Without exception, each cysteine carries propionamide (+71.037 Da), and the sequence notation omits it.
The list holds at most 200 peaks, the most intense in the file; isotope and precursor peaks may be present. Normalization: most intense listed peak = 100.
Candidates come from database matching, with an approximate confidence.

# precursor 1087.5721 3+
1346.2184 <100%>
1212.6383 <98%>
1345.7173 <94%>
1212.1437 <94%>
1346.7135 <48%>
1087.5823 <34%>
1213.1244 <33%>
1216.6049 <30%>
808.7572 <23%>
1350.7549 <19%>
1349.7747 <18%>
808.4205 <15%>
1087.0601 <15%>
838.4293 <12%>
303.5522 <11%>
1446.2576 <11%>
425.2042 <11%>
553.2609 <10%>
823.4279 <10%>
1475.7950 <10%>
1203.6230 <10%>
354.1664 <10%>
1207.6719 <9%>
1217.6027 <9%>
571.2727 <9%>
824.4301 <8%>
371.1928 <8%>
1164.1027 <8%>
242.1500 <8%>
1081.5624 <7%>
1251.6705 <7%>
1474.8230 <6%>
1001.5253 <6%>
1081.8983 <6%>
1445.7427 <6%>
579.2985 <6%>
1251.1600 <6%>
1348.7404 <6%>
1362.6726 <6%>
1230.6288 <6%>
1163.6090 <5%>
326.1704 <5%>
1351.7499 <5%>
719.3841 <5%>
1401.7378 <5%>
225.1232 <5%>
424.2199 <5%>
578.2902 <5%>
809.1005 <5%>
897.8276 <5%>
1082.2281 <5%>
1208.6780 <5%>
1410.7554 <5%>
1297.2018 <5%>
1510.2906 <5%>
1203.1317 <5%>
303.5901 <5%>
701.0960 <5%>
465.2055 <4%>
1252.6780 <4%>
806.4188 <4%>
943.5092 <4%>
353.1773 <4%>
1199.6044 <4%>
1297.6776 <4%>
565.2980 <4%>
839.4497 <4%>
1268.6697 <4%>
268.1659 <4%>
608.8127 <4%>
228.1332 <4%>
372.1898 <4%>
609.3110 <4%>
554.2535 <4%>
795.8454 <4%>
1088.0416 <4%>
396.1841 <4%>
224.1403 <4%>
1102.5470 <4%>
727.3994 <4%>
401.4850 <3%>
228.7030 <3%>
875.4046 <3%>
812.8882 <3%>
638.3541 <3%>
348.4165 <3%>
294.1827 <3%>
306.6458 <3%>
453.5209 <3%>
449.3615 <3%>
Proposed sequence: QLEAEPGLPPVQPLFITVDPERDTVAAMAR 90%
Molecular formula: C145H234N38O45S
Error: +1.0 ppm
Share of listed intensity explained: 64%
Bonds covered: 10 of 29
Protein match: Protein SCO2 homolog, mitochondrial (SCO2, A6H784)
Protein's organism: Bos taurus
Explained peaks: 224.14 b2-H2O, 225.12 b2-NH3, 228.13 internal-VQ, 242.15 b2, 268.17 internal-PGL, 294.18 internal-PPV, 353.18 b3-H2O, 354.17 b3-NH3, 371.19 b3, 424.22 b4-H2O, 425.20 b4-NH3, 553.26 b5-H2O, 554.25 b5-NH3, 571.27 b5, 608.81 y11²⁺, 609.31 y11²⁺+i, 719.38 y7, 838.43 b8, 1001.53 y18²⁺, 1081.56 prec-H2O³⁺, 1081.90 prec-H2O³⁺+i, 1082.23 prec-H2O³⁺+2i, 1102.55 y10-NH3, 1163.61 y21²⁺, 1164.10 y21²⁺+i, 1199.60 y11-NH3, 1203.13 y22-H2O²⁺, 1203.62 y22-NH3²⁺, 1212.14 y22²⁺, 1212.64 y22²⁺+i, 1216.60 y11, 1217.60 y11+i, 1268.67 y23²⁺, 1297.20 y24²⁺, 1345.72 y25²⁺, 1346.22 y25²⁺+i, 1346.71 y25²⁺+2i, 1401.74 y26-NH3²⁺, 1445.74 y27²⁺, 1510.29 y28²⁺

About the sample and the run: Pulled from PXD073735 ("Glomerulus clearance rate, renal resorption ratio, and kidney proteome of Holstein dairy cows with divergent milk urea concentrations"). Sample origin: Bos taurus. Sample details: strain: German Holstein; material: kidney cortex and medulla; medium: total mixed ration, 15% crude protein. Digested with trypsin. Acquired on Q Exactive HF.